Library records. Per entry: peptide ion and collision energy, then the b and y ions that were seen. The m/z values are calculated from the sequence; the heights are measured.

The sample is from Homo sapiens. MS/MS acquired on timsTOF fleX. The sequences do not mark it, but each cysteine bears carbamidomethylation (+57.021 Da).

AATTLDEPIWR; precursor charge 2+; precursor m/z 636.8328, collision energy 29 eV
458.2609	69 (b_5)
571.3351	100 (y_4)
700.3777	30 (y_5)
702.3304	24 (b_7)
815.4046	79 (y_6)
928.4887	44 (y_7)
1029.5364	37 (y_8)
1130.5841	38 (y_9)

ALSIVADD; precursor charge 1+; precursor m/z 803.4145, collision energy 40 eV
272.1605	30 (b_3)
320.1089	37 (y_3)
385.2445	29 (b_4)
419.1772	100 (y_4)
484.3130	43 (b_5)
532.2613	40 (y_5)
555.3501	37 (b_6)
619.2933	30 (y_6)
670.3770	37 (b_7)

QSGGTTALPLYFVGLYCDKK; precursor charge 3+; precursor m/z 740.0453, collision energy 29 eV
442.2207	45 (y_7 2+)
491.7549	34 (y_8 2+)
550.2654	41 (y_4)
703.3629	44 (y_11 2+)
713.3287	5 (y_5)
751.8892	54 (y_12 2+)
808.4313	55 (y_13 2+)
843.9498	100 (y_14 2+)
883.4342	11 (y_7)
894.4737	35 (y_15 2+)
926.4942	15 (b_10)
944.9975	25 (y_16 2+)
973.5082	24 (y_17 2+)
982.5026	39 (y_8)
1002.0190	30 (y_18 2+)
1045.5350	25 (y_19 2+)
1129.5710	22 (y_9)

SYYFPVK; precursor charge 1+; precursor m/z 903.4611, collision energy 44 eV
343.2340	21 (y_3)
414.1660	100 (b_3)
490.3024	50 (y_4)
561.2344	48 (b_4)
658.2872	62 (b_5)

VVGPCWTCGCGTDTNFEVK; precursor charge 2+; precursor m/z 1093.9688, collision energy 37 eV
513.2490	100 (b_5)
737.3828	67 (y_6)
800.3760	62 (b_7)
852.4098	71 (y_7)
1177.4587	56 (b_10)

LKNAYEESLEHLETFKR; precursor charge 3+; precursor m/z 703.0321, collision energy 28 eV
356.2292	51 (b_3)
427.2664	64 (b_4)
450.2823	29 (y_3)
465.7614	34 (y_7 2+)
530.2827	88 (y_8 2+)
590.3297	27 (b_5)
680.3726	32 (y_5)
759.3834	100 (y_12 2+)
793.4567	6 (y_6)
840.9150	55 (y_13 2+)
876.4336	39 (y_14 2+)
930.5156	62 (y_7)
933.4550	67 (y_15 2+)
966.9887	53 (b_16 2+)
997.5025	35 (y_16 2+)
1059.5582	49 (y_8)

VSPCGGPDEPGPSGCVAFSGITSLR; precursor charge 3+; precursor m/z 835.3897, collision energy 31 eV
375.2350	36 (y_3)
440.7480	54 (y_8 2+)
476.2827	39 (y_4)
501.2126	39 (b_5)
589.3668	39 (y_5)
646.3882	40 (y_6)
726.3692	100 (y_14 2+)
733.4203	50 (y_7)
754.8799	62 (y_15 2+)
803.4063	45 (y_16 2+)
880.4887	38 (y_8)
899.3564	63 (b_9)
951.5258	33 (y_9)
973.9675	46 (y_19 2+)
1002.4782	44 (y_20 2+)
1030.9889	65 (y_21 2+)
1053.4305	41 (b_11)
1454.5675	8 (b_15)